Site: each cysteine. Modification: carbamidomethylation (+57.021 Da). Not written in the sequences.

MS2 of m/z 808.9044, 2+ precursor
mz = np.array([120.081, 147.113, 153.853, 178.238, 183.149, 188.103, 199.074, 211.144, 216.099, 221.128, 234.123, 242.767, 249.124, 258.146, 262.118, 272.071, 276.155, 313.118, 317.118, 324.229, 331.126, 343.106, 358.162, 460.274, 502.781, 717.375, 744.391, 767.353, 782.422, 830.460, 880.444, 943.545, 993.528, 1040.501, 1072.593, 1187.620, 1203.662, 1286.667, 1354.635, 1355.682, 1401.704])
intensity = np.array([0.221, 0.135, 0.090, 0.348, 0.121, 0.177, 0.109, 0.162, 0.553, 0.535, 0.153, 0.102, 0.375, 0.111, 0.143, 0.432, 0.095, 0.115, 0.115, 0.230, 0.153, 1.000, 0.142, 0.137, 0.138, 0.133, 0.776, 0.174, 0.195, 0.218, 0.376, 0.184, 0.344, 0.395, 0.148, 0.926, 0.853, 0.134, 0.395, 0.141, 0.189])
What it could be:
1. NTDVDELLEQLAEK (very strong, 99%)
Mods: none
Molecular formula: C68H113N17O28
Calculated mass: 1615.7941 Da
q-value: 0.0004
Protein match: Dipeptidyl peptidase 3 (LOC113495042, A0A7E5VMK3)
Location: 744-757
Organism: Trichoplusia ni
Order not fixed by the main ion series: N1-T2, E9-Q10, L11-A12
Peak identities: 147.11 is y1 | 276.16 is y2 | 460.27 is y4 | 717.38 is y6 | 830.46 is y7 | 943.55 is y8 | 1072.59 is y9 | 1187.62 is y10 | 1286.67 is y11 | 1401.70 is y12 | 216.10 is b2 | 331.13 is b3 | 258.15 is y2-H2O | 199.07 is b2-NH3 | 313.12 is b3-H2O | 188.10 is a2 | 358.16 is internal-DEL

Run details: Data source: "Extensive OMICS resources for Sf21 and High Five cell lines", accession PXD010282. The study's record names Spodoptera frugiperda and Trichoplusia ni. Recorded for this sample: strain: High Five; material: cells; extract: tryptic peptides, high pH reversed-phase prefractionated; method: MaxQuant Andromeda peak list, HCD FTMS. The peptides result from digestion with trypsin. Where isotope peaks gave a fragment's charge, it was converted to its singly charged m/z.